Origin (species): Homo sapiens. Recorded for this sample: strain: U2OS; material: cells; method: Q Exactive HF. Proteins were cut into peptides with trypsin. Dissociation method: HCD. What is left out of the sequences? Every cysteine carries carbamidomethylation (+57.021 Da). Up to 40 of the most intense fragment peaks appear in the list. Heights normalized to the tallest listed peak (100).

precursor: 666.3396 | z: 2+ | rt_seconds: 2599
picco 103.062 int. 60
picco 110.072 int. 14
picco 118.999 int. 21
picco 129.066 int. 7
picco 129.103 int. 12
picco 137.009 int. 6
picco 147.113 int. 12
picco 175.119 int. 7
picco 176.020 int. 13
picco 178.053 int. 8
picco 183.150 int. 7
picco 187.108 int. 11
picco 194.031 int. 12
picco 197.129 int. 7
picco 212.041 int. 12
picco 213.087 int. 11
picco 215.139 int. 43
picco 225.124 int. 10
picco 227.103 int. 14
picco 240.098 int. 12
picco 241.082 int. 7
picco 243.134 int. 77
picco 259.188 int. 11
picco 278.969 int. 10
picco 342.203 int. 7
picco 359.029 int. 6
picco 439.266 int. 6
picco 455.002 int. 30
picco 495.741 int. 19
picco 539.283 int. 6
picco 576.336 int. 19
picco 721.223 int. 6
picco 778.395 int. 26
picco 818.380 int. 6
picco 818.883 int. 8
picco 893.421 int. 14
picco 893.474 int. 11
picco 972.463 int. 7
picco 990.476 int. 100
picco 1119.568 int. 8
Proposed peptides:
* ELVPDSN[+0.9840]STQLK (high, 98%)
Modifications: deamidation on N7 | Intensity explained: 53% | Bond coverage: 6 of 11 | Protein: Zinc finger protein 521 (ZNF521, Q96K83) | Protein's organism: Homo sapiens | Neutral mass: 1330.665 Da
Fragment assignments: 129.103 [y1-H2O], 147.113 [y1], 197.129 [int. VP], 213.087 [int. PD], 215.139 [a2], 225.124 [b2-H2O], 243.134 [b2], 342.203 [b3], 495.741 [y9 2+], 576.336 [y5], 778.395 [y7], 893.421 [y8], 972.463 [y9-H2O], 990.476 [y9]